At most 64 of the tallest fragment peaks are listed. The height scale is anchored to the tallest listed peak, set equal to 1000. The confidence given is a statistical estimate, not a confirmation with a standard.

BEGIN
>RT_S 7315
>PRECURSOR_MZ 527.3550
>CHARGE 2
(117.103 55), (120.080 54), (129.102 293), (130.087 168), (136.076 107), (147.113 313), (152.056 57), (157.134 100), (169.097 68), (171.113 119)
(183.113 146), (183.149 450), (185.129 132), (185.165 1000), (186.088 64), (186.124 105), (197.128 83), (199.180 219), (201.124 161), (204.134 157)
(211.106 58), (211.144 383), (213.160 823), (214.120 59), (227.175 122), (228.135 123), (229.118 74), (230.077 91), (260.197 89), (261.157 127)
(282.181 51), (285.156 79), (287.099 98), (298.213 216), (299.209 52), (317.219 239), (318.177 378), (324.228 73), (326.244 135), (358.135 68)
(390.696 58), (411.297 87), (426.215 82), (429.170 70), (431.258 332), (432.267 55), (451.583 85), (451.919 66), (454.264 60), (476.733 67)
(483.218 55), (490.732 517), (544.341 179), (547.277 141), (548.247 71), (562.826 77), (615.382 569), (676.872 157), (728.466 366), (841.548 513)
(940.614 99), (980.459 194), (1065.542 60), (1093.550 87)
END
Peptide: IVIIALLGGGK
Posterior probability: 99%
Other possibilities: none close
Chemical formula: C50H92N12O12; Monoisotopic mass: 1052.6958 Da; Bonds covered: 10 of 10; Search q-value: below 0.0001; Source protein: Zinc-binding dehydrogenase superfamily (Quinone oxidoreductase, NADPH dependent) (Rmet_0924, Q1LPW6); Organism: Cupriavidus metallidurans; Measured neutral mass: 1052.695 Da; Residues whose order the peaks leave open: none
Fragment annotation: y1-18 129.102, y1-17 130.087, y1 147.113, internal-IA-28 157.134, internal-LG 171.113, internal-IA 185.129, a2 185.165, y2-18 186.124, internal-II-28 199.180, y2 204.134, b2 213.160, internal-II 227.175, internal-LGG 228.135, y3 261.157, internal-LGGG 285.156, internal-IIA 298.213, y4 318.177, b3 326.244, internal-IIAL 411.297, y5 431.258, y6 544.341, y7 615.382, y8 728.466, y9 841.548, y10 940.614

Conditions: Sample source (organism): Cupriavidus metallidurans CH34. Sample conditions: medium: Tris-buffered mineral salt medium with sodium gluconate. The proteins had been digested by trypsin. The measurements used Orbitrap Exploris 480 as the mass spectrometer and HCD for fragmentation.